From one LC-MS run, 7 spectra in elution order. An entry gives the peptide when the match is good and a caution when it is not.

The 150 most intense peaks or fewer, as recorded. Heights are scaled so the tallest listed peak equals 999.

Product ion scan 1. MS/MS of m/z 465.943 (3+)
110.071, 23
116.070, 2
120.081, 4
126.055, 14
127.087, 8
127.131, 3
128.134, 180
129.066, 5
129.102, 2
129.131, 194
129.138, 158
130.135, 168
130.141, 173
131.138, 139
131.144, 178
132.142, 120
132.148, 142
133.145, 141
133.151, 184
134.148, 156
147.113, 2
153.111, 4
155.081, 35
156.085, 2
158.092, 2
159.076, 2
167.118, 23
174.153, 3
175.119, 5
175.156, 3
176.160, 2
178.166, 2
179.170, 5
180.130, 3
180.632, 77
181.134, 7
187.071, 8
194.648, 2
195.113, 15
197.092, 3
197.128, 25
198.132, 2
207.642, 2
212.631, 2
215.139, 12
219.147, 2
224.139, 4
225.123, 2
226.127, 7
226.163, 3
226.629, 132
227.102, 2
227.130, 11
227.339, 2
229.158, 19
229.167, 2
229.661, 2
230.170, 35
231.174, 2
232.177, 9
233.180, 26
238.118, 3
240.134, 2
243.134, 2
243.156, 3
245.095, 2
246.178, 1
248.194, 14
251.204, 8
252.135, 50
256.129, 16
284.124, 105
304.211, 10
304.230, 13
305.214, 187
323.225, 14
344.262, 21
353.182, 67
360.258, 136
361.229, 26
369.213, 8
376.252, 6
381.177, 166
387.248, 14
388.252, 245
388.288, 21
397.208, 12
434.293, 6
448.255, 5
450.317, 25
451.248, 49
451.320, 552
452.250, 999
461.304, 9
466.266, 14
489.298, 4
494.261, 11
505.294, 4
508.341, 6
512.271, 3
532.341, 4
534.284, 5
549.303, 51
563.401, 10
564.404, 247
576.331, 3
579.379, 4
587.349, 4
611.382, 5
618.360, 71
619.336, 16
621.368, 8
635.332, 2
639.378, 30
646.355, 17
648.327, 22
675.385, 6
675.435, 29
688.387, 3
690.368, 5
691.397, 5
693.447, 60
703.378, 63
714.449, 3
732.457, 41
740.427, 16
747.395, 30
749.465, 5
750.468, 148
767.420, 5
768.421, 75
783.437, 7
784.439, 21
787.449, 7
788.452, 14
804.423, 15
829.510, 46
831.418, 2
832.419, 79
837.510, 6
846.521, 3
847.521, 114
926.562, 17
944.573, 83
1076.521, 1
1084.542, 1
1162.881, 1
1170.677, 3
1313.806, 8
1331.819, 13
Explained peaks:
451.320 → y1
226.163 → y1(2+)
564.404 → y2
693.447 → y3
750.468 → y4
847.521 → y5
944.573 → y6
452.250 → b1
549.303 → b2
646.355 → b3
703.378 → b4
832.419 → b5
434.293 → y1-NH3
675.435 → y3-H2O
732.457 → y4-H2O
829.510 → y5-H2O
926.562 → y6-H2O
639.378 → b4-CH4SO
768.421 → b5-CH4SO
618.360 → a3
675.385 → a4
804.423 → a5
127.087 → int PG-CO
155.081 → int PG
159.076 → int GE-CO
167.118 → int PP-CO
187.071 → int GE
195.113 → int PP
215.139 → int EI-CO
225.123 → int EI-H2O
243.134 → int EI
252.135 → int PPG
284.124 → int PGE
381.177 → int PPGE
397.208 → int PGEI
494.261 → int PPGEI
305.214 → tag ion
127.131 → tag reporter
128.134 → tag reporter
129.131 → tag reporter
129.138 → tag reporter
130.135 → tag reporter
130.141 → tag reporter
131.138 → tag reporter
131.144 → tag reporter
132.142 → tag reporter
132.148 → tag reporter
133.145 → tag reporter
133.151 → tag reporter
134.148 → tag reporter
156.085 → int PG isotope
Sequence: (tmtpro)-M(ox)PPGEIK(tmtpro)
Assignment confidence: confident, 99%
Bonds covered: 6 of 6
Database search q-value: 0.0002
Measured neutral mass: 1394.807 Da
Order not shown by the fragments: none

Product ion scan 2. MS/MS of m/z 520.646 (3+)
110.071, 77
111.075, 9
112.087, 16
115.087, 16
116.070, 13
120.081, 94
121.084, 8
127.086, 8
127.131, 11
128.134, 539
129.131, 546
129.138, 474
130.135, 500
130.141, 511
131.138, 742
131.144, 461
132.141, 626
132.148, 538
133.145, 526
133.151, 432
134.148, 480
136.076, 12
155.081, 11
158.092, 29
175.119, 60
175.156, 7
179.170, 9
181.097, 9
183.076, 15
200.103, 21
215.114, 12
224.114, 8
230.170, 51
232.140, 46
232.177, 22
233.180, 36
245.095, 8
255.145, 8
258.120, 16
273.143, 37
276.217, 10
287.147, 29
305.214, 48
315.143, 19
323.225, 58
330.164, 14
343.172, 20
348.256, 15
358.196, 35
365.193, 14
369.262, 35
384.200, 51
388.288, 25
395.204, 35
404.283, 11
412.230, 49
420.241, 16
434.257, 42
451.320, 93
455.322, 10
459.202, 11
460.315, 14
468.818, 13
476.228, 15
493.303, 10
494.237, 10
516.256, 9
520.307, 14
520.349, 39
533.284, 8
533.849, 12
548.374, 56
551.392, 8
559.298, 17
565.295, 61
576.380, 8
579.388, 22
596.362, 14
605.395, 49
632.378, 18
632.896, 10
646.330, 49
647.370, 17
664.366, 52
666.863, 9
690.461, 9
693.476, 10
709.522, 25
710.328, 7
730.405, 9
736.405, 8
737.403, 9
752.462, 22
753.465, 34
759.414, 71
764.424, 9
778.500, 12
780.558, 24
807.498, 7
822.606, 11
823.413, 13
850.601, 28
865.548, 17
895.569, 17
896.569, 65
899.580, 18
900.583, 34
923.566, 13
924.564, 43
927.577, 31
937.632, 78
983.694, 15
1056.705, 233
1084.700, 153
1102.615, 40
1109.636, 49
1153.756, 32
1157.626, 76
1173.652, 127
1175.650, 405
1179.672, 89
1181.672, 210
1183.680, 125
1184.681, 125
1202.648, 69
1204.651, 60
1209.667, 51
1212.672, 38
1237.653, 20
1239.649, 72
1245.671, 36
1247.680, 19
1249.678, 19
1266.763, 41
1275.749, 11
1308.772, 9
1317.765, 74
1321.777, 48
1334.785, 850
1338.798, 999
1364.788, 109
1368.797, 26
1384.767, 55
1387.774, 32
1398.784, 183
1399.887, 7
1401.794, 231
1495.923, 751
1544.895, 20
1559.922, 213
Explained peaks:
175.119 → y1
232.140 → y2
476.228 → y4
710.328 → y6
823.413 → y7
369.262 → b1(2+)
850.601 → b2
937.632 → b3
1084.700 → b4
158.092 → y1-NH3
215.114 → y2-NH3
412.230 → y4-CH4SO
459.202 → y4-NH3
559.298 → y5-CH4SO
646.330 → y6-CH4SO
759.414 → y7-CH4SO
460.315 → b3-H2O(2+)
533.849 → b4-H2O(2+)
709.522 → a1
822.606 → a2
1056.705 → a4
1559.922 → parent
112.087 → imm R-NH3
120.081 → imm F
305.214 → tag ion
127.131 → tag reporter
128.134 → tag reporter
129.131 → tag reporter
129.138 → tag reporter
130.135 → tag reporter
130.141 → tag reporter
131.138 → tag reporter
131.144 → tag reporter
132.141 → tag reporter
132.148 → tag reporter
133.145 → tag reporter
133.151 → tag reporter
134.148 → tag reporter
121.084 → imm F isotope
Sequence: (tmtpro)-K(tmtpro)LSFPM(ox)GR
Assignment confidence: probable, 90%
Bonds covered: 6 of 7
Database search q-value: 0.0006
Measured neutral mass: 1558.916 Da
Order not shown by the fragments: P5-M6

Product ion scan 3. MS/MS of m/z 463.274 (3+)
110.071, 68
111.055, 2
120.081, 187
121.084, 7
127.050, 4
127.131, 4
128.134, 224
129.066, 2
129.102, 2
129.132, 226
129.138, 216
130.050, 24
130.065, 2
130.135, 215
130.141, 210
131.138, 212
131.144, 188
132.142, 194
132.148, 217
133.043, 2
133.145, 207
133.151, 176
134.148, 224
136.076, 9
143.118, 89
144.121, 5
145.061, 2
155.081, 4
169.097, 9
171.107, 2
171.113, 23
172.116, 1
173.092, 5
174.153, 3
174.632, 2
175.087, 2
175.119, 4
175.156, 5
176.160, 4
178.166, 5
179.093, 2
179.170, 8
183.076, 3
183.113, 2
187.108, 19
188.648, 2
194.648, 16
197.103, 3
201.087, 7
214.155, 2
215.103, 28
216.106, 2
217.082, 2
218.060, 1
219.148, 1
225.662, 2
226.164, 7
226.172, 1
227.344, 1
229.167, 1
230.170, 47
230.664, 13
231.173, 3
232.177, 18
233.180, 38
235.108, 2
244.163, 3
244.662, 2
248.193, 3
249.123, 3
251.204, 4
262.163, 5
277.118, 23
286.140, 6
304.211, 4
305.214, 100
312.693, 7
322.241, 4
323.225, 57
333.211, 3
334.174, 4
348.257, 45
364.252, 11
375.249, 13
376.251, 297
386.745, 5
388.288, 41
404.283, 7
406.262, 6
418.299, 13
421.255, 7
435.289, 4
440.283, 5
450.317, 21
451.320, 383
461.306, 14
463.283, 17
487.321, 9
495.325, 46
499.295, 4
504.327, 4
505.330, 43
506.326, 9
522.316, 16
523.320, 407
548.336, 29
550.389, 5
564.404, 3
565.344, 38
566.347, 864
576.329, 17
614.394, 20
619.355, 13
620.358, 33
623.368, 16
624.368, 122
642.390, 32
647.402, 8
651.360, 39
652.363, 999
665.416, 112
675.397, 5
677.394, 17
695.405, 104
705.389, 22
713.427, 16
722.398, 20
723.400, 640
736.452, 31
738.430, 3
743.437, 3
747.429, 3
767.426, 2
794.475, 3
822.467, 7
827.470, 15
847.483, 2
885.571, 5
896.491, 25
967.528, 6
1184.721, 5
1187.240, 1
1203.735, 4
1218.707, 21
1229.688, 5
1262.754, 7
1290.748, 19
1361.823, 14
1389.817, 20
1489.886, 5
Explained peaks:
451.320 → y1
226.164 → y1(2+)
566.347 → y2
665.416 → y3
333.211 → y3(2+)
736.452 → y4
376.251 → b1
523.320 → b2
652.363 → b3
723.400 → b4
822.467 → b5
548.336 → y2-H2O
647.402 → y3-H2O
847.483 → y5-H2O
705.389 → b4-H2O
348.257 → a1
495.325 → a2
624.368 → a3
695.405 → a4
794.475 → a5
143.118 → int AV-CO
171.113 → int AV
173.092 → int EA-CO
183.076 → int EA-H2O
187.108 → int VD-CO
201.087 → int EA
215.103 → int VD
249.123 → int FE-CO
277.118 → int FE
286.140 → int AVD
120.081 → imm F
305.214 → tag ion
127.131 → tag reporter
128.134 → tag reporter
129.132 → tag reporter
129.138 → tag reporter
130.135 → tag reporter
130.141 → tag reporter
131.138 → tag reporter
131.144 → tag reporter
132.142 → tag reporter
132.148 → tag reporter
133.145 → tag reporter
133.151 → tag reporter
134.148 → tag reporter
121.084 → imm F isotope
144.121 → int AV-CO isotope
172.116 → int AV isotope
216.106 → int VD isotope
Sequence: (tmtpro)-AFEAVDK(tmtpro)
Assignment confidence: confident, 99%
Bonds covered: 6 of 6
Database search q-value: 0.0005
Measured neutral mass: 1386.800 Da
Order not shown by the fragments: none

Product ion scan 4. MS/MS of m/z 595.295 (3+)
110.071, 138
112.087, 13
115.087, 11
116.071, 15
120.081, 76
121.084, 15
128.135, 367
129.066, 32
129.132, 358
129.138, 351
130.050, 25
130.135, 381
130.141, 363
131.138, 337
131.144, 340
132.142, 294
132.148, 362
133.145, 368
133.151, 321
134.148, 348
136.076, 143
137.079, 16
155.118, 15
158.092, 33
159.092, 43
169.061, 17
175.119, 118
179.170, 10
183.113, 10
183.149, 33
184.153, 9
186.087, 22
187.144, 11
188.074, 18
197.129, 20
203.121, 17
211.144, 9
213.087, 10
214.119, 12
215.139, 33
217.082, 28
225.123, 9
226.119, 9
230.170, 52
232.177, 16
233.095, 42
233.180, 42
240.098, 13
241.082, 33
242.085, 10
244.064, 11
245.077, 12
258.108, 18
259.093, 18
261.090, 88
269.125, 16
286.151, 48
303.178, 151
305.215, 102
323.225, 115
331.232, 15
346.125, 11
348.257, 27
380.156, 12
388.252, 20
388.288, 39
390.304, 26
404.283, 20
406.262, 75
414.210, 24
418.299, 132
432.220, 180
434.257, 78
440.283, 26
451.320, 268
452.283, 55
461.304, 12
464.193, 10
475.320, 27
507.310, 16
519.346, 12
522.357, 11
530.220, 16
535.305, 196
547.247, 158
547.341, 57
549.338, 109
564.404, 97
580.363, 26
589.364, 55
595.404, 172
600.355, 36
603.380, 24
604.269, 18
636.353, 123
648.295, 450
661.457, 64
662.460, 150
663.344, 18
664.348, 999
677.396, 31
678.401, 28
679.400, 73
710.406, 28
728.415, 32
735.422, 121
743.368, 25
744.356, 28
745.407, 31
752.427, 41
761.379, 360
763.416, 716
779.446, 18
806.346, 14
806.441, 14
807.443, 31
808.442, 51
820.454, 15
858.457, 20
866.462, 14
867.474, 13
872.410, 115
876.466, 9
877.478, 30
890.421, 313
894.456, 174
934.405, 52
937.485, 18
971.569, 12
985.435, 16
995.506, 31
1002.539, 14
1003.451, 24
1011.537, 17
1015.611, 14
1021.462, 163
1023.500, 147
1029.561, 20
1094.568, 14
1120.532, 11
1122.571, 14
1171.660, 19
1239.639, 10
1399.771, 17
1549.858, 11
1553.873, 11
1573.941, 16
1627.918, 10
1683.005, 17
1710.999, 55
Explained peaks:
175.119 → y1
303.178 → y2
432.220 → y3
547.247 → y4
648.295 → y5
761.379 → y6
890.421 → y7
1021.462 → y8
1120.532 → y9
406.262 → b1
535.305 → b2
664.348 → b3
763.416 → b4
894.456 → b5
1023.500 → b6
158.092 → y1-NH3
286.151 → y2-NH3
414.210 → y3-H2O
530.220 → y4-NH3
743.368 → y6-H2O
744.356 → y6-NH3
872.410 → y7-H2O
1003.451 → y8-H2O
745.407 → b4-H2O
507.310 → a2
636.353 → a3
735.422 → a4
866.462 → a5
995.506 → a6
187.144 → int LT-CO
197.129 → int LT-H2O
215.139 → int LT
217.082 → int TD
233.095 → int ME-CO
240.098 → int EQ-H2O
241.082 → int EE-H2O
245.077 → int DE
258.108 → int EQ
259.093 → int EE
261.090 → int ME
346.125 → int TDE
112.087 → imm R-NH3
305.215 → tag ion
128.135 → tag reporter
129.132 → tag reporter
129.138 → tag reporter
130.135 → tag reporter
130.141 → tag reporter
131.138 → tag reporter
131.144 → tag reporter
132.142 → tag reporter
132.148 → tag reporter
133.145 → tag reporter
133.151 → tag reporter
134.148 → tag reporter
242.085 → int EE-H2O isotope
Sequence: (tmtpro)-TEEVMELTDEQR
Assignment confidence: confident, 99%
Bonds covered: 11 of 11
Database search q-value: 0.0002
Measured neutral mass: 1782.863 Da
Order not shown by the fragments: none

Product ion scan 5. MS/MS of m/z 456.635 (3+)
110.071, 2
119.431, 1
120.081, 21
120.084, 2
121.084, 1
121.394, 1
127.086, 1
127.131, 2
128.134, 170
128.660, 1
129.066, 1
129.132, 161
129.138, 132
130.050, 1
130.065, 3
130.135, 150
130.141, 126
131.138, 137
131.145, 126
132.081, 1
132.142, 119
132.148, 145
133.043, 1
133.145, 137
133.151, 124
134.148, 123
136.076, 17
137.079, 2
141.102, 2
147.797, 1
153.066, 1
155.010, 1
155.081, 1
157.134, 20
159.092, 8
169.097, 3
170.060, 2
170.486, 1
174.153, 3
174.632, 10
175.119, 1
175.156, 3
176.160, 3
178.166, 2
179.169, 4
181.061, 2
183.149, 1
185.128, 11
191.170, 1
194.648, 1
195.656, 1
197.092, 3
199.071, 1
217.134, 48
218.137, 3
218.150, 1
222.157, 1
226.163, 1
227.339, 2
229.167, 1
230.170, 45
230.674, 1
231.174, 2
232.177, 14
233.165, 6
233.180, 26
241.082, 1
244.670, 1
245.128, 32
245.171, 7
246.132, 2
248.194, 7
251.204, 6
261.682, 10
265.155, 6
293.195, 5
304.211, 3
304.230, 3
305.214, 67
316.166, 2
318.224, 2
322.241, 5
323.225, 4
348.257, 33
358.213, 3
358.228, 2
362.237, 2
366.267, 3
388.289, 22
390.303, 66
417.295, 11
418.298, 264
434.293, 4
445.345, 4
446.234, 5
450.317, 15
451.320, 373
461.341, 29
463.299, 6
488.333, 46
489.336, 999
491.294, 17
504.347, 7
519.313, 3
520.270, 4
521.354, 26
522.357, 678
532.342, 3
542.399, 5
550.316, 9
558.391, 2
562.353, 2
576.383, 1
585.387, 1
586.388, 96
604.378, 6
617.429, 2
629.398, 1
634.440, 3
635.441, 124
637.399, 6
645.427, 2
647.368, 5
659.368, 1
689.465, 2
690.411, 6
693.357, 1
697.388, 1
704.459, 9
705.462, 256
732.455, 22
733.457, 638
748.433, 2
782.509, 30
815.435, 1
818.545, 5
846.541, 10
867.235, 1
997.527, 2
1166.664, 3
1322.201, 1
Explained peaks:
451.320 → y1
226.163 → y1(2+)
522.357 → y2
261.682 → y2(2+)
635.441 → y3
318.224 → y3(2+)
782.509 → y4
418.298 → b1
489.336 → b2
586.388 → b3
733.457 → b4
846.541 → b5
434.293 → y1-NH3
504.347 → y2-H2O
617.429 → y3-H2O
390.303 → a1
461.341 → a2
558.391 → a3
705.462 → a4
818.545 → a5
141.102 → int AP-CO
157.134 → int IA-CO
169.097 → int AP
185.128 → int IA
217.134 → int PF-CO
245.128 → int PF
316.166 → int APF
358.213 → int PFI
120.081 → imm F
305.214 → tag ion
127.131 → tag reporter
128.134 → tag reporter
129.132 → tag reporter
129.138 → tag reporter
130.135 → tag reporter
130.141 → tag reporter
131.138 → tag reporter
131.145 → tag reporter
132.142 → tag reporter
132.148 → tag reporter
133.145 → tag reporter
133.151 → tag reporter
134.148 → tag reporter
121.084 → imm F isotope
218.137 → int PF-CO isotope
246.132 → int PF isotope
Sequence: (tmtpro)-LAPFIAK(tmtpro)
Assignment confidence: possible, 50%
Alternative assignments: (tmtpro)-IAPFLAK(tmtpro) - possible, 50%
The I/L forms fit the peaks equally well.
Measured neutral mass: 1366.883 Da

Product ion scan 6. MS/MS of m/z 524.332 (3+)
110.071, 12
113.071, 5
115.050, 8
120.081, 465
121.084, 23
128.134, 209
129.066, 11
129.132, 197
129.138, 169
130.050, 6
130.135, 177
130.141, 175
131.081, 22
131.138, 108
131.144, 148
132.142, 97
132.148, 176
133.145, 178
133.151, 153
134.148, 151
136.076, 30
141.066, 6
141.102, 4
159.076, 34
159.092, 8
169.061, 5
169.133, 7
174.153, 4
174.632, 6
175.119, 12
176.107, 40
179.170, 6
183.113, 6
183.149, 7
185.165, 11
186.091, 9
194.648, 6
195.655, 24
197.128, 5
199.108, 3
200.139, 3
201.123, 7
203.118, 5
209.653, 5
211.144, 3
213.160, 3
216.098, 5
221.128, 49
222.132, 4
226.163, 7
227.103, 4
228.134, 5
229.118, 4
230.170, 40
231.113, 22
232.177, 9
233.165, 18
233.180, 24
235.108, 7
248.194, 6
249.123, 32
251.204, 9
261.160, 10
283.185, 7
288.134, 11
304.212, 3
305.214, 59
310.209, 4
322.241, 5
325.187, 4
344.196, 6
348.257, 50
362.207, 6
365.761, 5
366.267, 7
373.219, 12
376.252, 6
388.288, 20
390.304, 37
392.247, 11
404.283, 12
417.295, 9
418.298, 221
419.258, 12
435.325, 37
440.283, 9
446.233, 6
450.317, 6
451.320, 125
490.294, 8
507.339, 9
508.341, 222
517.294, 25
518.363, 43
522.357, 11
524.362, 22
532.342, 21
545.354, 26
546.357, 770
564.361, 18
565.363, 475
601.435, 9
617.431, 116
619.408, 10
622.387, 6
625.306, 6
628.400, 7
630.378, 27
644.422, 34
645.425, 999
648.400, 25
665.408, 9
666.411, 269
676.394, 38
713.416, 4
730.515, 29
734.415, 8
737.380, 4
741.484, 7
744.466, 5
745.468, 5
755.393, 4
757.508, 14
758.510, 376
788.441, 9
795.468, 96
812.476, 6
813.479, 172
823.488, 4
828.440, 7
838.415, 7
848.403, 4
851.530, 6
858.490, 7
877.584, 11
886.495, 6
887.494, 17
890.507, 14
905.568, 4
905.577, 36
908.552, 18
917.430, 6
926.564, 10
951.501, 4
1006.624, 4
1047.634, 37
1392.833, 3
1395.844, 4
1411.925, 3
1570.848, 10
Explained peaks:
451.320 → y1
226.163 → y1(2+)
508.341 → y2
565.363 → y3
283.185 → y3(2+)
666.411 → y4
813.479 → y5
926.564 → y6
418.298 → b1
546.357 → b2
645.425 → b3
758.510 → b4
905.577 → b5
1006.624 → b6
648.400 → y4-H2O
795.468 → y5-H2O
908.552 → y6-H2O
628.400 → b3-NH3
741.484 → b4-NH3
390.304 → a1
518.363 → a2
617.431 → a3
730.515 → a4
877.584 → a5
115.050 → int GG
131.081 → int TG-CO
141.066 → int TG-H2O
159.076 → int TG
185.165 → int VI-CO
200.139 → int QV-CO
213.160 → int VI
216.098 → int TGG
221.128 → int FT-CO
228.134 → int QV
231.113 → int FT-H2O
233.165 → int IF-CO
249.123 → int FT
261.160 → int IF
344.196 → int IFT-H2O
362.207 → int IFT
120.081 → imm F
305.214 → tag ion
128.134 → tag reporter
129.132 → tag reporter
129.138 → tag reporter
130.135 → tag reporter
130.141 → tag reporter
131.138 → tag reporter
131.144 → tag reporter
132.142 → tag reporter
132.148 → tag reporter
133.145 → tag reporter
133.151 → tag reporter
134.148 → tag reporter
121.084 → imm F isotope
222.132 → int FT-CO isotope
Sequence: (tmtpro)-IQVIFTGGK(tmtpro)
Assignment confidence: confident, 99%
Bonds covered: 8 of 8
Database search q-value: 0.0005
Measured neutral mass: 1569.974 Da
Order not shown by the fragments: none

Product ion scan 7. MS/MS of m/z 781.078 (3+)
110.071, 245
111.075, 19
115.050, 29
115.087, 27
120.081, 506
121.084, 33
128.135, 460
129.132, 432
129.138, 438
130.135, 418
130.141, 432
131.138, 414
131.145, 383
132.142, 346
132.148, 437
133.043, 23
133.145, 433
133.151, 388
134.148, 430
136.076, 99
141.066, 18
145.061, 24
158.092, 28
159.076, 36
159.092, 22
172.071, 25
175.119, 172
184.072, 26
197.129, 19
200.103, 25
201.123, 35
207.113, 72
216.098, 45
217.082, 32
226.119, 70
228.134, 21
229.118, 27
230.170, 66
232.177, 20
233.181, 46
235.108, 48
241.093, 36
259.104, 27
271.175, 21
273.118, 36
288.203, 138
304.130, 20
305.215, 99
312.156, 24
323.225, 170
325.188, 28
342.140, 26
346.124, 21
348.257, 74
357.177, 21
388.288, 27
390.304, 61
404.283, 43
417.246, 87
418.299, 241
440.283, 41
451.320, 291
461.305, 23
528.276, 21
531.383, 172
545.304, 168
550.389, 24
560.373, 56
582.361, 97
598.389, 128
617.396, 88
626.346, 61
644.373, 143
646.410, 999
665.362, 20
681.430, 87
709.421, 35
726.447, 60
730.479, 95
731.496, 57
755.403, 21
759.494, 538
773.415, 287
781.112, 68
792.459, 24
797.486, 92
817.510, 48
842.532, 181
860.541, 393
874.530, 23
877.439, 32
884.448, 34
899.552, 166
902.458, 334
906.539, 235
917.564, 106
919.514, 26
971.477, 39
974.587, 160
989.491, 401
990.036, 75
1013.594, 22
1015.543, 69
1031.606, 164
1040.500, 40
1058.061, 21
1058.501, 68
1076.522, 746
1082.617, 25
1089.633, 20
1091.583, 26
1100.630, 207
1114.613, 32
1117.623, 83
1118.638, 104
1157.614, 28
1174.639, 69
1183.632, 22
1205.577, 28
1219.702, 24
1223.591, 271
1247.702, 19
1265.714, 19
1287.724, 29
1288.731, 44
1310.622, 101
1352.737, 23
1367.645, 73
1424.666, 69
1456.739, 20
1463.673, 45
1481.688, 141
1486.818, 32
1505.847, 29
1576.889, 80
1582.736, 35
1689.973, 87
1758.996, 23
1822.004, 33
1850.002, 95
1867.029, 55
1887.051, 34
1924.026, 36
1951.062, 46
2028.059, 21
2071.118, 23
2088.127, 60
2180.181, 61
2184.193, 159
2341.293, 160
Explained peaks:
175.119 → y1
288.203 → y2
417.246 → y3
545.304 → y4
644.373 → y5
773.415 → y6
902.458 → y7
989.491 → y8
1076.522 → y9
1223.591 → y10
1310.622 → y11
1367.645 → y12
1424.666 → y13
1481.688 → y14
1582.736 → y15
418.299 → b1
531.383 → b2
646.410 → b3
759.494 → b4
860.541 → b5
917.564 → b6
974.587 → b7
1031.606 → b8
1118.638 → b9
1265.714 → b10
1352.737 → b11
158.092 → y1-NH3
271.175 → y2-NH3
528.276 → y4-NH3
755.403 → y6-H2O
884.448 → y7-H2O
971.477 → y8-H2O
1205.577 → y10-H2O
1463.673 → y14-H2O
842.532 → b5-H2O
899.552 → b6-H2O
1013.594 → b8-H2O
1100.630 → b9-H2O
1247.702 → b10-H2O
390.304 → a1
731.496 → a4
115.050 → int GG
141.066 → int TG-H2O
145.061 → int GS
159.076 → int TG
172.071 → int GGG
201.123 → int ID-CO
207.113 → int SF-CO
216.098 → int TGG
217.082 → int SE
228.134 → int VQ
229.118 → int ID
235.108 → int SF
259.104 → int GGGS
273.118 → int TGGG
346.124 → int SEE
357.177 → int EVQ
120.081 → imm F
305.215 → tag ion
128.135 → tag reporter
129.132 → tag reporter
129.138 → tag reporter
130.135 → tag reporter
130.141 → tag reporter
131.138 → tag reporter
131.145 → tag reporter
132.142 → tag reporter
132.148 → tag reporter
133.145 → tag reporter
133.151 → tag reporter
134.148 → tag reporter
121.084 → imm F isotope
Sequence: (tmtpro)-IIDITGGGSFSSEEVQELR
Assignment confidence: confident, 99%
Bonds covered: 18 of 18
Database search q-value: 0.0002
Measured neutral mass: 2340.212 Da
Order not shown by the fragments: none

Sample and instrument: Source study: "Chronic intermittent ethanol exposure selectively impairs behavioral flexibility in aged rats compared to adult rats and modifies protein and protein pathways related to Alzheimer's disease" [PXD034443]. Organism: Rattus norvegicus. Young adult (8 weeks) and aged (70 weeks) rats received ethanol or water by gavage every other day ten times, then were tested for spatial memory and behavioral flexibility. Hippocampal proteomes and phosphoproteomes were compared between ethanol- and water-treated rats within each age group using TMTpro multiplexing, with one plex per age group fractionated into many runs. The sample: material: hippocampus; time: aged (70 weeks old at start); tmt mix: ethanol gavage and water gavage rats; fraction: 1. Proteins were digested with trypsin. Recorded on Q Exactive HF.